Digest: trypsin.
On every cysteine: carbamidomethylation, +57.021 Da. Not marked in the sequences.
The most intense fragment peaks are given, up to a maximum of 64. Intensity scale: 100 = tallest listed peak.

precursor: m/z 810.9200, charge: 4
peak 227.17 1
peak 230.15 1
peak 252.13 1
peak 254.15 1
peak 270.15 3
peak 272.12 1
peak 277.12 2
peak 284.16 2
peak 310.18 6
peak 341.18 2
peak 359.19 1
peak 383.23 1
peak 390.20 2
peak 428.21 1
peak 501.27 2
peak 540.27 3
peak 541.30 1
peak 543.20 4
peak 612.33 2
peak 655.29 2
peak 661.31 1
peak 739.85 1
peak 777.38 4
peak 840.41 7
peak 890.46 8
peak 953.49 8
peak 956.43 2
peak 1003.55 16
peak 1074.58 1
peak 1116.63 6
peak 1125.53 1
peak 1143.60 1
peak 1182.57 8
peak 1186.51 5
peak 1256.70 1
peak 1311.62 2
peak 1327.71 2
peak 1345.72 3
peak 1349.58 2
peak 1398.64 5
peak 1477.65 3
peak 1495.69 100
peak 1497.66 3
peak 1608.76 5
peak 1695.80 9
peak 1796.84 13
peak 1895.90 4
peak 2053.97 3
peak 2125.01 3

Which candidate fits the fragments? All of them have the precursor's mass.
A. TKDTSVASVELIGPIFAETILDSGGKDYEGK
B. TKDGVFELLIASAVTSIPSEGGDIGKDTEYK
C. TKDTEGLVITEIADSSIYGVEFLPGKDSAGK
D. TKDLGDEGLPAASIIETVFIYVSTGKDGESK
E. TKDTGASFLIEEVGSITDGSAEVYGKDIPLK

Option: B; peptide: TKDGVFELLIASAVTSIPSEGGDIGKDTEYK. Count the b and y ions that match: 1 for A, 23 for B, 1 for C, 1 for D and 2 for E.

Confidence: almost certain, 99%
Labelled peaks:
310.18,y2+
540.27,y4+
655.29,y5+
840.41,y7+
953.49,y8+
1125.53,y10+
1182.57,y11+
1311.62,y12+
1398.64,y13+
1495.69,y14+
1608.76,y15+
1695.80,y16+
1796.84,y17+
1895.90,y18+
2053.97,y20+
2125.01,y21+
230.15,b2+
501.27,b5+
777.38,b7+
890.46,b8+
1003.55,b9+
1116.63,b10+
1345.72,b13+
1477.65,y14-H2O+
739.85,y14-NH3++
1256.70,b12-H2O+
1327.71,b13-H2O+
272.12,int(DGV)
277.12,int(FE)
359.19,int(SAVT)
390.20,int(FEL)
543.20,int(PSEGGD)